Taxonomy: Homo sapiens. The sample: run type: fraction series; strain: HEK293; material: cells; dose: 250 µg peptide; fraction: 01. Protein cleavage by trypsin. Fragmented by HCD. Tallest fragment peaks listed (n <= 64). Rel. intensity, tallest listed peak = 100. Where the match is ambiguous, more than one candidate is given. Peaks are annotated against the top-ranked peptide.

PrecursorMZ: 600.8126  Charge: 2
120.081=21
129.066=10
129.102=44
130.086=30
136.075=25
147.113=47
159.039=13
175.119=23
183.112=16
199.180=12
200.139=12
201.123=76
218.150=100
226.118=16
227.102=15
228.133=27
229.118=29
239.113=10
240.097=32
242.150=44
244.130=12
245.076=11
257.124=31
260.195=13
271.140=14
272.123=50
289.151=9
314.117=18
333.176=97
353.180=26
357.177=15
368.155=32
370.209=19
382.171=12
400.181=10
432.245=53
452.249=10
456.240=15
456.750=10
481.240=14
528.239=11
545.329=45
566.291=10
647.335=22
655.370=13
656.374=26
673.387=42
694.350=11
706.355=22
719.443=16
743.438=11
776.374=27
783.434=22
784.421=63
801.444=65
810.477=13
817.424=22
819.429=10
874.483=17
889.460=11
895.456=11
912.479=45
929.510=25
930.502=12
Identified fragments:
m/z 147.11: y1
m/z 218.15: y2
m/z 333.18: y3
m/z 432.25: y4
m/z 545.33: y5
m/z 673.39: y6
m/z 801.44: y7
m/z 929.51: y8
m/z 159.04: b1
m/z 272.12: b2
m/z 400.18: b3
m/z 528.24: b4
m/z 129.10: y1-H2O
m/z 130.09: y1-NH3
m/z 200.14: y2-H2O
m/z 201.12: y2-NH3
m/z 655.37: y6-H2O
m/z 783.43: y7-H2O
m/z 784.42: y7-NH3
m/z 912.48: y8-NH3
m/z 382.17: b3-H2O
m/z 244.13: a2
m/z 242.15: int(LQ)
m/z 257.12: int(QQ)
m/z 370.21: int(LQQ)
Rank 1: (+43.01)-DLQQQLVDAK
Estimated confidence: confident, 99%
Elemental formula: C50H85N15O19; Protein: Alpha-taxilin (TXLNA, P40222); Protein positions: 331-340; Organism: Homo sapiens